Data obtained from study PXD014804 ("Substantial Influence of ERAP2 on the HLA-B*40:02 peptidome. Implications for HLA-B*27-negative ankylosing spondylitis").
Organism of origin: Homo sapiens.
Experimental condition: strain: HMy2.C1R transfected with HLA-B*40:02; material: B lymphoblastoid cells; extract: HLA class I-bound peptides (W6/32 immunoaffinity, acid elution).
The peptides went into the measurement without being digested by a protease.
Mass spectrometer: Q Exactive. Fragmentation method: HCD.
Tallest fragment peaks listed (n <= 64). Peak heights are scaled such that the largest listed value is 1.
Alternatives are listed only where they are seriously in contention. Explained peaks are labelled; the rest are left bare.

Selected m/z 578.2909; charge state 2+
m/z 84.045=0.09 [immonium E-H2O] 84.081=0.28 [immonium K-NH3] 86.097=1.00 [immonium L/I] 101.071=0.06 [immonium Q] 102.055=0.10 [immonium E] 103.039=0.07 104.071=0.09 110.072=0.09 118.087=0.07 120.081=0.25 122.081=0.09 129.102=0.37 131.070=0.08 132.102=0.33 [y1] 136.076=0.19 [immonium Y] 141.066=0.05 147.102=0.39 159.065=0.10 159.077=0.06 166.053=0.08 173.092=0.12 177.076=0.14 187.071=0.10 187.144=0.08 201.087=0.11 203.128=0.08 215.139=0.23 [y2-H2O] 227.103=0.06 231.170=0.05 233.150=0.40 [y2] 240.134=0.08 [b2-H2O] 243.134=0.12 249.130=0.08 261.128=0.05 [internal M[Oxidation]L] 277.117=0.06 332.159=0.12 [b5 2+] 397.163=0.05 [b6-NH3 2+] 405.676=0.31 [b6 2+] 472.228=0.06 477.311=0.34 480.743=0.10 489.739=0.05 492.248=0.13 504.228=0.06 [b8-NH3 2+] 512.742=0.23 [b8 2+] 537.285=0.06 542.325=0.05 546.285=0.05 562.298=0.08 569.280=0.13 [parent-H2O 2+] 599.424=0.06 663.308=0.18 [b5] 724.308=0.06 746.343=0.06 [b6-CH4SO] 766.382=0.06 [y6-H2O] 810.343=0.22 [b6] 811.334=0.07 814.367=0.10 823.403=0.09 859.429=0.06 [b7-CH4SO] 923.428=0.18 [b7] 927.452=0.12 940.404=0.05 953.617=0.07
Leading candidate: KENYQM[Oxidation]LTL
Confidence in the match: 0.99
Not ruled out: none in contention
Mods: oxidation on M6
Calculated mass: 1154.5642 Da
Error: +2.7 ppm
Backbone bonds with an ion: 4 of 8
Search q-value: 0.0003
Protein match: Structural maintenance of chromosomes protein 4 (SMC4, Q9NTJ3)
Organism: Homo sapiens
Neutral mass: 1154.567 Da